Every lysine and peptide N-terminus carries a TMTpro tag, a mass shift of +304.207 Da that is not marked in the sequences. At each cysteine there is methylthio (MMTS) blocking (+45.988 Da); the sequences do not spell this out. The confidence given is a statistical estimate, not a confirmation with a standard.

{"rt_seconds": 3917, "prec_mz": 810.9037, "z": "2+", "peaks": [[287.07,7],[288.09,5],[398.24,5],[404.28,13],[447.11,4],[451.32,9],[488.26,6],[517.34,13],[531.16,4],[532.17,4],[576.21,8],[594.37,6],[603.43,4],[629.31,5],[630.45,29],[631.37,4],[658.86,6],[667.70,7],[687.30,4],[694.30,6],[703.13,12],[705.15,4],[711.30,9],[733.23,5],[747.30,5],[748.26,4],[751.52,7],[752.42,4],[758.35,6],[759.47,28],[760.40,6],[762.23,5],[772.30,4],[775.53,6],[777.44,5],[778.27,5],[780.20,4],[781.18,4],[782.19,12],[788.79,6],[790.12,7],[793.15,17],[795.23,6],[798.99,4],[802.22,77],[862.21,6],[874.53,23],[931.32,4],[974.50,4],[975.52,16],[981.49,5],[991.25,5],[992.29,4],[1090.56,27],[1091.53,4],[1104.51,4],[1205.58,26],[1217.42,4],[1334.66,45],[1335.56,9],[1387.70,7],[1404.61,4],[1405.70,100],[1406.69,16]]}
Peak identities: {"287.07": "y3 +ANT(-18.01)", "531.16": "y5 +DE", "747.30": "y7 +TD", "862.21": "y8 +D", "991.25": "y9 +E", "1104.51": "y10 +I", "1217.42": "y11 +L", "404.28": "b1 +V", "517.34": "b2 +L", "630.45": "b3 +I", "759.47": "b4 +E", "874.53": "b5 +D", "975.52": "b6 +T", "1090.56": "b7 +D", "1205.58": "b8 +D", "1334.66": "b9 +E", "1405.70": "b10 +A", "398.24": "y4-18", "1387.70": "b10-18", "802.22": "precursor-18^2", "631.37": "b3+i", "760.40": "b4+i", "992.29": "y9+i", "1091.53": "b7+i", "1335.56": "b9+i", "1406.69": "b10+i"}
Best match: VLIEDTDDEANT(-18.01)
Probability: 0.85
Modifications: dehydration on T12 | Chemical formula: C62[13C]7H110N14[15N]2O28 | Mass error: +4.8 ppm | Intensity explained: 68% | Backbone bonds with an ion: 10 of 11 | Source protein: Solute carrier family 53 member 1 (XPR1, Q9UBH6) | Stretches of unproven order: N11-T12

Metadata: Biological source: Homo sapiens. The study used BioID proximity labelling to identify proteins near the receptor tyrosine kinase ALK in neuroblastoma cells. Cells expressing inducible ALK-BirA* fusions were stimulated with ALKAL ligands with or without the ALK inhibitor lorlatinib. Biotinylated proteins were pulled down and quantified by TMT multiplexing. Conditions of this sample: strain: neuroblastoma cell line expressing inducible ALK-BirA*; material: cells; extract: streptavidin pull-down of biotinylated proteins. Digestion was done with trypsin. Acquisition: CID on Orbitrap Fusion Lumos. Fragment m/z values are accurate only to about 0.5.